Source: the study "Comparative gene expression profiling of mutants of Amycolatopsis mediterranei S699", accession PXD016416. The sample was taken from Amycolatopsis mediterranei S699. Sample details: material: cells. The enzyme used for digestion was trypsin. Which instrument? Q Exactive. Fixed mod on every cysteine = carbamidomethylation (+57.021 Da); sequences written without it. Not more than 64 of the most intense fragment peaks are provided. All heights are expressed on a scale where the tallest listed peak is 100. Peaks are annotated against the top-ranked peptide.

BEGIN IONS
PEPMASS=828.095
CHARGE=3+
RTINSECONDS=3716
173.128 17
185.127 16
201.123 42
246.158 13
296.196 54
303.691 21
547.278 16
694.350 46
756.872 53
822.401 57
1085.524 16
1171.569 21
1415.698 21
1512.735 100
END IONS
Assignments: y2 246.158, y5 547.278, y6 694.350, y7 822.401, y10 1171.569, y12 1415.698, y13 1512.735, y13^2+ 756.872, b2 201.123, b3-H2O 296.196, a2 173.128, int LA 185.127
Call: ISLAVDDQKPPFSYVQFTAEAR 90%
Elemental formula: C113H172N28O35
Calculated monoisotopic mass: 2481.2540 Da
Protein match: Pyridoxamine 5'-phosphate oxidase (RAM_14175, A0A9R0U872)
Protein positions: 69-90
Protein's organism: Amycolatopsis mediterranei
Residues the ladder does not order: I1-S2, L3-K9, P11-F12, S13-V15, T18-E20, A21-R22